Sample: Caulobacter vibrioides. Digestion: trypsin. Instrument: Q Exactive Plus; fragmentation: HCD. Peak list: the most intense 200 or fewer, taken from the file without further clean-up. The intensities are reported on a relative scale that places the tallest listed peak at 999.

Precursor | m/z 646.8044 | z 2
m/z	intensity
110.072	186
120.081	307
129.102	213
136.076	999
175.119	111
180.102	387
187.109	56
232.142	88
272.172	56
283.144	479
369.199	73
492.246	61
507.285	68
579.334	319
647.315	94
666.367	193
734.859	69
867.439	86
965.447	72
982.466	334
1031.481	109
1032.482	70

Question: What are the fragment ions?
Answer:
175.119  y1 +R
232.142  y2 +G
369.199  y3 +H
579.334  y5 +PI
666.367  y6 +S
867.439  y8 +NS
982.466  y9 +D
965.447  y9-17
283.144  a2
110.072  imm(H)
120.081  imm(F)
136.076  imm(Y)

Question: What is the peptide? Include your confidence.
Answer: YFDNSSPIHGR
Estimated probability: 0.99

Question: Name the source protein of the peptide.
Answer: Aldehyde dehydrogenase (CCNA_03695, A0A0H3CCV8), residues 35 to 45.

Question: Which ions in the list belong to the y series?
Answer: y1, y2, y3, y5, y6, y8 and y9.